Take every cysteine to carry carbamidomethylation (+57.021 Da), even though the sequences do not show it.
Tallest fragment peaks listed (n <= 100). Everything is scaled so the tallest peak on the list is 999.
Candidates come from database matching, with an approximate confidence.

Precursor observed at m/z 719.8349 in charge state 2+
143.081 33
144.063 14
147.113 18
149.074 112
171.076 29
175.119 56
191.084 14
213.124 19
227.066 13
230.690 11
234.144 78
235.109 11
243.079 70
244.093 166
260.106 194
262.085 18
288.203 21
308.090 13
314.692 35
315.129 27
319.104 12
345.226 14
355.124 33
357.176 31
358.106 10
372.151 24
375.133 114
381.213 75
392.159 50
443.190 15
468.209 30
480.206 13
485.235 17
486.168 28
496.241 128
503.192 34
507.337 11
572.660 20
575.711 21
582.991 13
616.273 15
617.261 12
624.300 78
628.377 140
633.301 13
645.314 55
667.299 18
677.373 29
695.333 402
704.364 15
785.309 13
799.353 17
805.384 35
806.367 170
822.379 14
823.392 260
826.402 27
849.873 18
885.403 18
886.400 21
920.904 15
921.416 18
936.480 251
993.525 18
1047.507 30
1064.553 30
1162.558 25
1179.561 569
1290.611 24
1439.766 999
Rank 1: MQDQLQAQDFSK
Posterior probability: 99%
Explained intensity: 58%; Backbone bonds with an ion: 10 of 11; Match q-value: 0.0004; Protein: EH domain-containing protein 3 (EHD3, Q9NZN3); Protein positions: 359-370; Stretches of unproven order: M1-Q2
Assignments: {"y1": 147.113, "y2": 234.144, "internal FS": 235.109, "b2-NH3": 243.079, "internal QD": 244.093, "b2": 260.106, "internal AQD": 315.129, "internal DQL": 357.176, "b3-NH3": 358.106, "internal QDQ": 372.151, "b3": 375.133, "y3": 381.213, "internal QAQD": 443.190, "internal QDQL": 485.235, "b4-NH3": 486.168, "y4": 496.241, "b4": 503.192, "b5": 616.273, "y5": 624.300, "y11-H2O 2+": 645.314, "y6": 695.333, "y7-H2O": 805.384, "y7-NH3": 806.367, "y7": 823.392, "y8": 936.480, "y9-NH3": 1047.507, "y10": 1179.561}

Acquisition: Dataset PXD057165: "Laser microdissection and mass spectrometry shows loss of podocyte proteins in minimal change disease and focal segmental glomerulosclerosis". The sample was prepared from Homo sapiens. Experimental condition: material: kidney glomeruli (laser-microdissected, FFPE biopsy); clinical group: primary focal segmental glomerulosclerosis. The digesting enzyme was trypsin. Analysis was carried out on Q Exactive.